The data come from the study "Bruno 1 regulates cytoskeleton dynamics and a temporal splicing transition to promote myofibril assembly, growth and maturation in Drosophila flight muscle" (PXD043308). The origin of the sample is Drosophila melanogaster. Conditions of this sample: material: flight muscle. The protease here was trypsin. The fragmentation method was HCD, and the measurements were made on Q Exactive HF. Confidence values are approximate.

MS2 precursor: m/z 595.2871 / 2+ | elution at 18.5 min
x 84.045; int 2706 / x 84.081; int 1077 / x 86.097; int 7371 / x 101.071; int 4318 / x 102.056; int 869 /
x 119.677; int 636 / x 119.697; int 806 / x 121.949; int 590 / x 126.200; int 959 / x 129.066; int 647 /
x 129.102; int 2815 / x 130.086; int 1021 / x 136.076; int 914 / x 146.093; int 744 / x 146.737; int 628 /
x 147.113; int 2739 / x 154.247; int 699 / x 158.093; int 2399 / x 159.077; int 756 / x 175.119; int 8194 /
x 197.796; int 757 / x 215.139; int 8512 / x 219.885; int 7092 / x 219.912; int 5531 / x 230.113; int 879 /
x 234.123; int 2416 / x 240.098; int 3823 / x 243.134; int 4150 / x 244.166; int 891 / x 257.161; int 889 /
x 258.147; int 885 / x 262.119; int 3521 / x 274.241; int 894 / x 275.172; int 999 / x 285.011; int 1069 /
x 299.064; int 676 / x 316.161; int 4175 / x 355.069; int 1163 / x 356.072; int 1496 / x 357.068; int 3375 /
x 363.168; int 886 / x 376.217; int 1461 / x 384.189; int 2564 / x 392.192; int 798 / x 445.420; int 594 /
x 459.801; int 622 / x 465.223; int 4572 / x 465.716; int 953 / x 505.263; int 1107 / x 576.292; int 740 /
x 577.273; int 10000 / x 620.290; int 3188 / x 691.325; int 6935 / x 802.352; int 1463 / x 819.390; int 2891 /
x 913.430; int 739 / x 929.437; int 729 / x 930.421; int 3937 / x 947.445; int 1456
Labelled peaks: 147.113 [y(1) +K] | 275.172 [y(2) +Q] | 376.217 [y(3) +T] | 505.263 [y(4) +E] | 620.290 [y(5) +D] | 691.325 [y(6) +A] | 819.390 [y(7) +Q] | 947.445 [y(8) +Q] | 243.134 [b(2) +LE] | 129.102 [y(1)-H2O] | 130.086 [y(1)-NH3] | 257.161 [y(2)-H2O] | 258.147 [y(2)-NH3] | 802.352 [y(7)-NH3] | 929.437 [y(8)-H2O] | 930.421 [y(8)-NH3] | 465.223 [y(8)-H2O++] | 465.716 [y(8)-NH3++] | 215.139 [a(2)] | 84.045 [immonium E-H2O] | 84.081 [immonium K-NH3] | 86.097 [immonium L/I] | 101.071 [immonium Q] | 102.056 [immonium E]
Top hit: LEQQADETQK 0.99
Calculated monoisotopic mass: 1188.5622 Da; Error: -2.2 ppm; Explained intensity: 48%; Backbone bonds with an ion: 8 of 9; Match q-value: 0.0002; Source protein: CDK5RAP3 protein homolog (CG30291, Q95SK3)